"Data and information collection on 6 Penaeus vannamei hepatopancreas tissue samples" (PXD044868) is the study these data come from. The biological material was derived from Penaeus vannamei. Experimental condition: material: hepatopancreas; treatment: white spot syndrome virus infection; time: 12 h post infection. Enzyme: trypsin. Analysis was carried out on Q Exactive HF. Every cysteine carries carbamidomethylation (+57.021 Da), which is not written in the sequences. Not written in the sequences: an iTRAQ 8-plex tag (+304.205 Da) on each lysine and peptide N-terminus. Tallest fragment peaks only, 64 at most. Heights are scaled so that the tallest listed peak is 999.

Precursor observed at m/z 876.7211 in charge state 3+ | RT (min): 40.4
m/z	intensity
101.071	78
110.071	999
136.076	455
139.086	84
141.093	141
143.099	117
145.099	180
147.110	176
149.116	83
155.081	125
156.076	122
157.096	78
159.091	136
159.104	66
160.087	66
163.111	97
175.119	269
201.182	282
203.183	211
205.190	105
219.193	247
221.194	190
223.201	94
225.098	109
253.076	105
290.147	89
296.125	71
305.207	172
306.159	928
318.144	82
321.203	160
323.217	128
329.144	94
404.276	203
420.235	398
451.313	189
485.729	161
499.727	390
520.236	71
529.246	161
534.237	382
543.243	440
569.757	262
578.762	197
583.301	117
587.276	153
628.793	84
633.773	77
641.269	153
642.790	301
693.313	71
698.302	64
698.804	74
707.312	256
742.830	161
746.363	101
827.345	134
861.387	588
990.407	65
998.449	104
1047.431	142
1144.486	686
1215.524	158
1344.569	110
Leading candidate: DYYDHSAQEAPGYWGYDMR (secure)
PTMs: only the fixed ones
Chemical formula: C111[13C]7H158N29[15N]O37S
Error: +3.2 ppm
Explained intensity: 67%
Backbone bonds with an ion: 16 of 18
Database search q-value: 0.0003
Organism: Penaeus vannamei
Observed mass: 2627.141 Da
Order not fixed by the main ion series: G15-D17
Annotation: 110.071 -> imm. H, 306.159 -> y2, 1144.486 -> y9, 861.387 -> b4, 136.076 -> imm. Y, 543.243 -> b6^2, 420.235 -> b1, 499.727 -> b5^2, 534.237 -> b6-18^2, 642.790 -> b8^2, 175.119 -> y1, 569.757 -> b7-18^2, 707.312 -> b9^2, 578.762 -> b7^2, 742.830 -> b10^2, 1215.524 -> y10, 641.269 -> y5, 1047.431 -> y8, 159.091 -> imm. W, 827.345 -> y6, 155.081 -> int PG, 583.301 -> b2, 1344.569 -> y11, 225.098 -> int HS, 998.449 -> b5, 746.363 -> b3, 329.144 -> int AQE, 318.144 -> int PGY, 101.071 -> imm. Q, 698.804 -> b9-17^2, 990.407 -> y7, 698.302 -> b9-18^2